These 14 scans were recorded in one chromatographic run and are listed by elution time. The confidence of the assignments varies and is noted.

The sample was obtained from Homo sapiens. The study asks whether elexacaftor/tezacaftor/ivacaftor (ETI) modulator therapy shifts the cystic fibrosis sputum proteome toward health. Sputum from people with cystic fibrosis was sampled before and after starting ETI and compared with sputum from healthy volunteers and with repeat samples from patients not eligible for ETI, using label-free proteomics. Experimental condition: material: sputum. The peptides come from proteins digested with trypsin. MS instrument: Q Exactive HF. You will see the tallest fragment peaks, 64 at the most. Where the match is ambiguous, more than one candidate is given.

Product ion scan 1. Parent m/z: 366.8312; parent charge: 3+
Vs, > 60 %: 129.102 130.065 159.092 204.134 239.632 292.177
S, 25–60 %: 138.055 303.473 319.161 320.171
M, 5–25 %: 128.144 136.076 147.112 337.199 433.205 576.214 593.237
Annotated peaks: 159.092 W immonium, 204.134 y2, 292.177 a2, 129.102 y1-H2O, 319.161 y3, 320.171 b2, 433.205 y4, 136.076 Y immonium, 593.237 y5, 576.214 y5-NH3, 147.112 y1
Proposed peptide: RYWC[Carbamidomethyl]NDGK
How sure: very high
Calculated mass: 1097.4713 Da; Species: Homo sapiens; Specificity: one end was not made by the enzyme

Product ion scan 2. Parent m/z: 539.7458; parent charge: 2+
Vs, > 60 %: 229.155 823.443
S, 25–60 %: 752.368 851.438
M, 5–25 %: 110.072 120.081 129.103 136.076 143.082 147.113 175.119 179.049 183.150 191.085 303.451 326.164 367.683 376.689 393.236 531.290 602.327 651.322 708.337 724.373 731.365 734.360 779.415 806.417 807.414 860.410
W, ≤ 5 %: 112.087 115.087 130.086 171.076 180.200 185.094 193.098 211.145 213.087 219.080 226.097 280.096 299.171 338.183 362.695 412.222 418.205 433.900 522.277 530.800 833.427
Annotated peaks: 860.410 y7, 191.085 a2, 731.365 y6, 602.327 y5, 531.290 y4, 175.119 y1, 418.205 y3, 219.080 b2, 112.087 R-NH3 immonium
Proposed peptide: SMEEAINER
How sure: high
Calculated mass: 1077.4761 Da; Species: Homo sapiens; Specificity: one end was not made by the enzyme

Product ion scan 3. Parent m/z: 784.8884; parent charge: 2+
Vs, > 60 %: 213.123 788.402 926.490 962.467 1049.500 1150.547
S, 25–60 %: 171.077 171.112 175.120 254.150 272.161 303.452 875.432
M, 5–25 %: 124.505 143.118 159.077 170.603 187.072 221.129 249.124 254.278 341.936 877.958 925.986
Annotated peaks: 1049.500 y10, 1150.547 y11, 788.402 y7, 962.467 y9, 875.432 y8, 175.120 y1, 272.161 b3, 254.150 b3-H2O, 171.112 b2, 249.124 internal-TF, 143.118 a2, 221.129 internal-TF-CO
Proposed peptide: GLTFTSSSGQQTAQR
How sure: very high
Calculated mass: 1567.7590 Da; Species: Homo sapiens; Specificity: one end was not made by the enzyme

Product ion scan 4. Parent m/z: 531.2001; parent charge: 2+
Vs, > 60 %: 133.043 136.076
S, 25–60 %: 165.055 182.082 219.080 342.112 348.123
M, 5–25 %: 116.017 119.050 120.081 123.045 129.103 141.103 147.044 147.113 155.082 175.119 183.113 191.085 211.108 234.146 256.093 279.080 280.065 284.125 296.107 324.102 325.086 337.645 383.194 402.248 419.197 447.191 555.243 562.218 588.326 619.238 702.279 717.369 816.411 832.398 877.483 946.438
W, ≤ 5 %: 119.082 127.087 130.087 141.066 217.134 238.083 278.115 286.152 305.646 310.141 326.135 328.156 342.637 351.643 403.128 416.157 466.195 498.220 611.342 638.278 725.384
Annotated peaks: 136.076 Y immonium, 133.043 C(cam) immonium, 182.082 y1, 219.080 b2, 348.123 b3, 342.112 y2, 324.102 y2-H2O, 191.085 a2, 447.191 b4, 284.125 b3-CH4SO, 155.082 b2-CH4SO, 562.218 b5, 419.197 a4, 555.243 b6-CH4SO, 619.238 b6, 383.194 b4-CH4SO, 702.279 b7-H2O, 498.220 b5-CH4SO
Proposed peptide: M[Oxidation]AEVDGTC[Carbamidomethyl]Y
How sure: very high
Calculated mass: 1060.3841 Da; Species: Homo sapiens; Specificity: one end was not made by the enzyme

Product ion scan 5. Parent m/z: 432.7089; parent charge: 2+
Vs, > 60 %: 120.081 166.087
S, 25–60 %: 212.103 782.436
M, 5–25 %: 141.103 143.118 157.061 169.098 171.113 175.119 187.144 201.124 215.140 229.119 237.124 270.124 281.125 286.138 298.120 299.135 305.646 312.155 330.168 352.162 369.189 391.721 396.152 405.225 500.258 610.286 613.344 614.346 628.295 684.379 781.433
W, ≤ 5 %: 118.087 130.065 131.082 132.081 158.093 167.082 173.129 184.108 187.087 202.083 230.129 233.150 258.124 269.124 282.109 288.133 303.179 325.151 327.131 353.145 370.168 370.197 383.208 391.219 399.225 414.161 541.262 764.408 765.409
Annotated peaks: 120.081 F immonium, 166.087 y1, 281.125 internal-PNS-H2O, 299.135 internal-PNS, 610.286 b6-H2O, 628.295 b6, 187.144 a2, 215.140 b2, 330.168 b3, 237.124 y2, 312.155 b3-H2O, 541.262 b5, 414.161 internal-DPNS, 327.131 internal-DPN
Proposed peptide: LTDPNSAF
How sure: high
Calculated mass: 863.4025 Da; Species: Homo sapiens; Specificity: one end was not made by the enzyme

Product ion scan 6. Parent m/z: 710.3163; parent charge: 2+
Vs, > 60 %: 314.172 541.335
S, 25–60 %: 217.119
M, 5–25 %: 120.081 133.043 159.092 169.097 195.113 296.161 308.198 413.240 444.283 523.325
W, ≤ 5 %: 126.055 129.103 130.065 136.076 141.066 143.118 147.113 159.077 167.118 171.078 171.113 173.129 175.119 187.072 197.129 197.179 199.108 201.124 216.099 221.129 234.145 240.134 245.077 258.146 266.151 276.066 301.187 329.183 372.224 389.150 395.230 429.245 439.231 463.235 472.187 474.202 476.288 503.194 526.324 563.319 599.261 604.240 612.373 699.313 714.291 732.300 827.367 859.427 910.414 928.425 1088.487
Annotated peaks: 314.172 y3, 217.119 y2, 133.043 C(cam) immonium, 296.161 y3-H2O, 439.231 b6-H2O, 199.108 y2-H2O, 474.202 y4, 928.425 b10-H2O, 216.099 internal-TGG, 389.150 internal-LC[Carbamidomethyl]D, 732.300 b8, 329.183 internal-TGGL, 599.261 b7-H2O, 714.291 b8-H2O, 827.367 b9-H2O
Proposed peptide: GATGGLC[Carbamidomethyl]DLTC[Carbamidomethyl]PPT
How sure: high
Calculated mass: 1418.6170 Da; Species: Homo sapiens; Specificity: one end was not made by the enzyme

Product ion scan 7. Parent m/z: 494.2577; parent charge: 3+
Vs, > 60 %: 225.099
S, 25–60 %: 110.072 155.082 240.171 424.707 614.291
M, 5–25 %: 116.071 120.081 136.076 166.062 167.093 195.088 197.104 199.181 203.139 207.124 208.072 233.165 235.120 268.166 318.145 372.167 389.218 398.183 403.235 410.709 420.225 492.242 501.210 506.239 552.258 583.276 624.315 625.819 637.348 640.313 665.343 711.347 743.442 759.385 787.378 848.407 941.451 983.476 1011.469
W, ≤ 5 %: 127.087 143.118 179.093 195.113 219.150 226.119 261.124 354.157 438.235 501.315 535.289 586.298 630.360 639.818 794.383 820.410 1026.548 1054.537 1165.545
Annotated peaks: 225.099 b2, 424.707 b7++, 155.082 internal-PG, 110.072 H immonium, 614.291 b5, 136.076 Y immonium, 848.407 b7, 235.120 internal-PH, 583.276 b10++, 372.167 b3, 268.166 internal-PGL, 120.081 F immonium, 501.210 b4, 1011.469 b8, 203.139 y2, 506.239 b8++, 711.347 b6, 197.104 a2, 318.145 internal-YPG, 552.258 internal-PHYPG, 983.476 a8, 398.183 internal-PHY, 665.343 internal-PHYPGL, 207.124 internal-PH-CO, 820.410 a7, 1165.545 b10, 586.298 a5, 639.818 b11++, 127.087 internal-PG-CO, 354.157 b3-H2O, 261.124 internal-YP
Proposed peptide: SHFELPHYPGLLA
How sure: very high
Calculated mass: 1479.7510 Da; Species: Homo sapiens; Specificity: one end was not made by the enzyme

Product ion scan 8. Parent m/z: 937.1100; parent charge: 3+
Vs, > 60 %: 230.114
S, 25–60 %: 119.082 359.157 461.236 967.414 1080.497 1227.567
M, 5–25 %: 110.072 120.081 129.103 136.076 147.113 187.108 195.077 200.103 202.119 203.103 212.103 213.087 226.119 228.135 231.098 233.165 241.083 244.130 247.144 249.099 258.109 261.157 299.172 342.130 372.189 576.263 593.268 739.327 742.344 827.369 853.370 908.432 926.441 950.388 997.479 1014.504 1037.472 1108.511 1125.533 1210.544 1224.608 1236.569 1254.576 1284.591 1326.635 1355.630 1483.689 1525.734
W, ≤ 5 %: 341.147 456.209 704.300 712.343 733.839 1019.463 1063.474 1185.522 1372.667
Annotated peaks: 230.114 b2, 1227.567 y10, 967.414 y8, 1080.497 y9, 359.157 b3, 461.236 y4, 261.157 y2, 576.263 y5, 739.327 y6, 853.370 y7, 120.081 F immonium, 200.103 internal-AQ, 1326.635 y11, 129.103 y1-H2O, 950.388 y8-NH3, 1355.630 b12, 593.268 b10++, 212.103 b2-H2O, 258.109 internal-QE, 213.087 b2-NH3, 110.072 H immonium, 187.108 internal-SV, 299.172 internal-VAQ, 372.189 y3-H2O, 742.344 b13++, 1483.689 b13, 244.130 y2-NH3, 228.135 internal-QV, 202.119 a2, 1525.734 y13, 136.076 Y immonium, 342.130 b3-NH3, 147.113 y1, 247.144 internal-VF, 1284.591 b11, 1063.474 y9-NH3, 456.209 b4, 733.839 b13-NH3++, 341.147 b3-H2O, 1185.522 b10
Proposed peptide: TQEPTQQ[Deamidated]HFSVAQVFLNNYDAENK
How sure: low
Could also be: TQEPTQ[Deamidated]QHFSVAQVFLNNYDAENK, low
Species: Homo sapiens

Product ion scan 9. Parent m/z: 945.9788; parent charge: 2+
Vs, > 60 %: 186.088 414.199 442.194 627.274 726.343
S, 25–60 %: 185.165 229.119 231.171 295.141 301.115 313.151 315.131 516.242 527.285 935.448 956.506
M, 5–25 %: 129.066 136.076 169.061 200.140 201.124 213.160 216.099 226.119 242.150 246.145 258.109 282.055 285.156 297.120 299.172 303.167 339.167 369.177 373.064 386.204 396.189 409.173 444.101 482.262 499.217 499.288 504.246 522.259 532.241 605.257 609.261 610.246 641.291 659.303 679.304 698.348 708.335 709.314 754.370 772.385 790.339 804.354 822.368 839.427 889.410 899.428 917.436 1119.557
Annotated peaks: 627.274 internal-PSQEGQ, 414.199 b4, 442.194 internal-PSQE, 301.115 internal-DGQ, 231.171 y2, 956.506 y9, 935.448 b9, 313.151 internal-PSQ, 229.119 b2, 527.285 b5, 315.131 internal-QEG, 295.141 internal-PSQ-H2O, 213.160 y2-H2O, 285.156 internal-GQV, 917.436 b9-H2O, 499.217 internal-PSQEG, 396.189 b4-H2O, 386.204 a4, 772.385 b8, 297.120 internal-QEG-H2O, 499.288 a5, 136.076 Y immonium, 201.124 a2, 754.370 b8-H2O, 299.172 internal-GQI, 409.173 internal-SSAY
Proposed peptide: LDGQISSAYPSQEGQVLV
How sure: high
Calculated mass: 1889.9371 Da; Species: Homo sapiens; Specificity: one end was not made by the enzyme

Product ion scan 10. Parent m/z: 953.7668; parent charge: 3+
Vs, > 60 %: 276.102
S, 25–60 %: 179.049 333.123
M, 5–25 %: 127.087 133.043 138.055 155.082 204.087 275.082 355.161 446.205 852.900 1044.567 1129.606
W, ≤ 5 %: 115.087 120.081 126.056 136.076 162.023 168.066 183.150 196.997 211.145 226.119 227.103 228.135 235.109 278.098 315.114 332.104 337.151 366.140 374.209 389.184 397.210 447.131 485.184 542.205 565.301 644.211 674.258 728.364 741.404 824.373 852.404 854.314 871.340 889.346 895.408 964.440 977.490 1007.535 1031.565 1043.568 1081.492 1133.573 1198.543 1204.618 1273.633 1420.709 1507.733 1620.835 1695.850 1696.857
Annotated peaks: 276.102 y2, 333.123 y3, 179.049 y1, 155.082 internal-GP, 127.087 internal-GP-CO, 133.043 C(cam) immonium, 275.082 internal-C[Carbamidomethyl]N, 446.205 y4, 447.131 internal-C[Carbamidomethyl]NGD, 120.081 F immonium, 211.145 internal-PL, 183.150 internal-PL-CO, 542.205 b6-NH3, 871.340 b10-H2O, 332.104 internal-C[Carbamidomethyl]NG, 228.135 b3, 315.114 y3-H2O, 235.109 internal-SF, 485.184 b5-NH3, 674.258 b7, 1198.543 b13, 889.346 b10
Proposed peptide: GGIC[Carbamidomethyl]NGDGGTPLVC[Carbamidomethyl]EGLAHGVASFSLGPC[Carbamidomethyl]
How sure: high
Calculated mass: 2858.2786 Da; Species: Homo sapiens; Specificity: one end was not made by the enzyme

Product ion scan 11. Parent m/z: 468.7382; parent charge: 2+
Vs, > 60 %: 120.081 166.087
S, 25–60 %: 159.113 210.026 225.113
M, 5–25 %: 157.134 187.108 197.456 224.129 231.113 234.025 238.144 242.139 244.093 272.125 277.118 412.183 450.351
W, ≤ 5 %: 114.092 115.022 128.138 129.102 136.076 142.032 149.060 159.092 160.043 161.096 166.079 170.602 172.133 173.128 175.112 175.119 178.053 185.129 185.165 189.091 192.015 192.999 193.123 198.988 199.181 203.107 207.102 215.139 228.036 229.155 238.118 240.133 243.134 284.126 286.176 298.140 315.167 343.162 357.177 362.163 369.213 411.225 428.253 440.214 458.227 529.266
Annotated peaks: 120.081 F immonium, 166.087 y1, 159.113 a2, 187.108 b2, 277.118 y2-H2O, 272.125 internal-VGD, 244.093 internal-GDA, 157.134 internal-AL-CO, 440.214 b5-H2O, 243.134 internal-LE, 343.162 internal-VGDA, 185.129 internal-AL, 215.139 internal-LE-CO, 357.177 internal-GDAL, 286.176 b3, 458.227 b5, 529.266 b6
Proposed peptide: SVVGDALEF
How sure: high
Calculated mass: 935.4600 Da; Species: Homo sapiens; Specificity: one end was not made by the enzyme

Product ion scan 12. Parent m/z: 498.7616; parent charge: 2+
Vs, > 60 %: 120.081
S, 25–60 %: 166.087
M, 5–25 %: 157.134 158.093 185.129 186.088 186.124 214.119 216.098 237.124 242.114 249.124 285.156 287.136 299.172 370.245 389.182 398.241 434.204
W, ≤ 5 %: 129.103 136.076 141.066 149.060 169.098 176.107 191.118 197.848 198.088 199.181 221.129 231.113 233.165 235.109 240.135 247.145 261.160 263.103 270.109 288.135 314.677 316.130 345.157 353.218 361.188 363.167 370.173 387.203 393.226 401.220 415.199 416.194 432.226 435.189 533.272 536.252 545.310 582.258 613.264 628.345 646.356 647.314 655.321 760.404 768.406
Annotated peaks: 120.081 F immonium, 166.087 y1, 299.172 b3, 185.129 b2, 186.088 internal-AN, 370.245 a4, 157.134 a2, 237.124 y2, 285.156 internal-ANV, 186.124 internal-NV-CO, 216.098 internal-TN, 398.241 b4, 214.119 internal-NV, 434.204 y4-H2O, 249.124 internal-FT, 287.136 internal-TNA, 158.093 internal-AN-CO, 363.167 internal-FTN, 221.129 internal-FT-CO, 345.157 internal-FTN-H2O, 361.188 internal-NVF, 545.310 b5, 247.145 internal-VF, 432.226 internal-ANVF, 435.189 y4-NH3, 231.113 internal-FT-H2O, 646.356 b6, 628.345 b6-H2O, 198.088 internal-TN-H2O, 582.258 y5-NH3, 760.404 b7
Proposed peptide: IANVFTNAF
How sure: very high
Calculated mass: 995.5076 Da; Species: Homo sapiens; Specificity: one end was not made by the enzyme

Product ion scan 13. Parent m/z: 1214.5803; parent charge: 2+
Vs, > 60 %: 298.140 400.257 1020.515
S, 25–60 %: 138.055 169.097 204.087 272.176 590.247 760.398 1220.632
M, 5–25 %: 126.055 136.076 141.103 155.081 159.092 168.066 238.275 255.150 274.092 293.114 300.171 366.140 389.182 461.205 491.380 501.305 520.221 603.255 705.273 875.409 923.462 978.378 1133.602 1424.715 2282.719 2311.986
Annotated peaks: 1020.515 y9, 400.257 y4, 298.140 internal-PAE, 272.176 a2, 169.097 internal-PA, 590.247 internal-PAEYE, 1220.632 y11, 760.398 y7, 705.273 internal-PAEYED, 300.171 b2, 461.205 internal-PAEY, 501.305 y5, 141.103 internal-PA-CO, 136.076 Y immonium, 293.114 internal-EY, 1133.602 y10, 1424.715 y13, 923.462 y8, 159.092 W immonium, 520.221 internal-PYGW[Oxidation], 155.081 internal-PG
Proposed peptide: WLPAEYEDGFSLPYGW[Oxidation]TPGVK
How sure: low

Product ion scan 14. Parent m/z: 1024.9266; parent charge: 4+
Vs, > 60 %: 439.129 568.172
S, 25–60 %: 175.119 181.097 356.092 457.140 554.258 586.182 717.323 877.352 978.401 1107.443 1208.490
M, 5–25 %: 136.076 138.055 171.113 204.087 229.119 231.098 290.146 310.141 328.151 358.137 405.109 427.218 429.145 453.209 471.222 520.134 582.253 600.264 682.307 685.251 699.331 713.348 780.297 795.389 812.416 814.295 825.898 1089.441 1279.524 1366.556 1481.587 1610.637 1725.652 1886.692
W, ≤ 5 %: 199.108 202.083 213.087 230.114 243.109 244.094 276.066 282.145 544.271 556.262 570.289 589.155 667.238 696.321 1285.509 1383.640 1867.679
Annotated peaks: 568.172 b5-H2O, 439.129 b4-H2O, 978.401 y7, 1208.490 y9, 877.352 y6, 586.182 b5, 717.323 y5, 457.140 b4, 1107.443 y8, 181.097 internal-PT-H2O, 175.119 y1, 554.258 y4, 356.092 b3, 453.209 y3, 685.251 b6, 1366.556 y11, 328.151 internal-PTE, 310.141 internal-PTE-H2O, 290.146 y2, 1279.524 y10, 1481.587 y12, 471.222 internal-LDNQ, 814.295 b7, 1725.652 y14, 171.113 internal-PT-CO, 405.109 internal-C[Carbamidomethyl]DE, 429.145 a4, 231.098 internal-TE, 358.137 internal-DNQ, 1610.637 y13, 520.134 internal-C[Carbamidomethyl]DED, 136.076 Y immonium, 427.218 internal-PTEV, 229.119 internal-EV, 1089.441 y8-H2O, 556.262 internal-PTEVE, 1867.679 y15-H2O, 276.066 internal-C[Carbamidomethyl]D, 202.083 internal-SN, 199.108 internal-PT, 243.109 internal-NQ, 213.087 internal-DP, 667.238 b6-H2O, 230.114 internal-TQ
Proposed peptide: C[Pyro-carbamidomethyl]DPTEVELDNQIVTATQSNIC[Carbamidomethyl]DEDSATETC[Carbamidomethyl]YTYDR
How sure: moderate